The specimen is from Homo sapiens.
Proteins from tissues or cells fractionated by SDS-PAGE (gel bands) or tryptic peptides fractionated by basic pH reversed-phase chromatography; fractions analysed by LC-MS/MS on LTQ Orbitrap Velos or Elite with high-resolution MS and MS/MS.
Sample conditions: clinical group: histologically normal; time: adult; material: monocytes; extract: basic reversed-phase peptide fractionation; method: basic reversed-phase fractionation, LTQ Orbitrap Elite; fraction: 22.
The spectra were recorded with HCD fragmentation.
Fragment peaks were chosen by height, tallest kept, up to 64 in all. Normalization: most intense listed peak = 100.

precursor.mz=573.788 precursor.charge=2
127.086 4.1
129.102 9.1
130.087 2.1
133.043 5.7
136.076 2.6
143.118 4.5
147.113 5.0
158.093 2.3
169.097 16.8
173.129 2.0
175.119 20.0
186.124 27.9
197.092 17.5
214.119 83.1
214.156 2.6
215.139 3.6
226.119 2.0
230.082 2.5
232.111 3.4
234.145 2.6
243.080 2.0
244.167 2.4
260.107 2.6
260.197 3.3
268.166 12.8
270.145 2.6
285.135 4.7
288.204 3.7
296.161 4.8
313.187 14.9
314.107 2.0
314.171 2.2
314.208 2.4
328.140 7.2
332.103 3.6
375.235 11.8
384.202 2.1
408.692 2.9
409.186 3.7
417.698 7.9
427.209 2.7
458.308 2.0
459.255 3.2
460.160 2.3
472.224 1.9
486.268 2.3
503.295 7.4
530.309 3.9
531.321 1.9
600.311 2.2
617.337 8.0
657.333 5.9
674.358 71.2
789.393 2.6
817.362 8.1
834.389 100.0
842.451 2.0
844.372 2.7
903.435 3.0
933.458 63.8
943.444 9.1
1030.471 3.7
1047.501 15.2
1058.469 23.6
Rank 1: VNVC(cam)GNQSIR
Estimated confidence: near certain
Calculated monoisotopic mass: 1145.5611 Da | Bond coverage: 9 of 9 | Protein match: Eosinophil cationic protein (RNASE3, P12724) | Residues: 79-88 | Species: Homo sapiens | Precursor neutral mass: 1145.561 Da
Peak annotations:
127.086 4.1 (unassigned)
129.102 9.1 (unassigned)
130.087 2.1 (unassigned)
133.043 5.7 (imm. C(cam))
136.076 2.6 (unassigned)
143.118 4.5 (unassigned)
147.113 5.0 (unassigned)
158.093 2.3 (y1-NH3)
169.097 16.8 (unassigned)
173.129 2.0 (unassigned)
175.119 20.0 (y1)
186.124 27.9 (a2)
197.092 17.5 (b2-NH3)
214.119 83.1 (b2)
214.156 2.6 (unassigned)
215.139 3.6 (unassigned)
226.119 2.0 (unassigned)
230.082 2.5 (unassigned)
232.111 3.4 (int VC(cam)-CO)
234.145 2.6 (unassigned)
243.080 2.0 (unassigned)
244.167 2.4 (unassigned)
260.107 2.6 (int VC(cam))
260.197 3.3 (unassigned)
268.166 12.8 (unassigned)
270.145 2.6 (unassigned)
285.135 4.7 (unassigned)
288.204 3.7 (y2)
296.161 4.8 (b3-NH3)
313.187 14.9 (b3)
314.107 2.0 (unassigned)
314.171 2.2 (unassigned)
314.208 2.4 (unassigned)
328.140 7.2 (unassigned)
332.103 3.6 (int C(cam)GN)
375.235 11.8 (y3)
384.202 2.1 (unassigned)
408.692 2.9 (y7-H2O++)
409.186 3.7 (y7-NH3++)
417.698 7.9 (y7++)
427.209 2.7 (unassigned)
458.308 2.0 (unassigned)
459.255 3.2 (unassigned)
460.160 2.3 (int C(cam)GNQ)
472.224 1.9 (unassigned)
486.268 2.3 (y4-NH3)
503.295 7.4 (y4)
530.309 3.9 (unassigned)
531.321 1.9 (unassigned)
600.311 2.2 (y5-NH3)
617.337 8.0 (y5)
657.333 5.9 (y6-NH3)
674.358 71.2 (y6)
789.393 2.6 (unassigned)
817.362 8.1 (y7-NH3)
834.389 100.0 (y7)
842.451 2.0 (unassigned)
844.372 2.7 (unassigned)
903.435 3.0 (unassigned)
933.458 63.8 (y8)
943.444 9.1 (unassigned)
1030.471 3.7 (y9-NH3)
1047.501 15.2 (y9)
1058.469 23.6 (unassigned)